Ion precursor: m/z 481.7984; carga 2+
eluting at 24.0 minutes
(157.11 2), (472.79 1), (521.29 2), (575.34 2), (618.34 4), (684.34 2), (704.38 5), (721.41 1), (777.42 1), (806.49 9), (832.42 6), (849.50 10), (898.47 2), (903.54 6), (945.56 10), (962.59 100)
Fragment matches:
y(8): 806.49
precursor-H2O++: 472.79
precursor: 962.59
Best match: RPALGRPPV, 0.60

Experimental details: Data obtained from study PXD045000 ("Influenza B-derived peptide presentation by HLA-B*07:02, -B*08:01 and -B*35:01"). Taxonomy: Homo sapiens. Experimental condition: strain: C1R.B*07:02; material: B-lymphoblastoid cells; genotype: transfected with HLA-B*07:02; treatment: uninfected; extract: HLA class I peptides immunopurified with W6/32 antibody; fraction: pool 2. No enzymatic digestion preceded the measurement of these peptides. Instrument used: Q Exactive.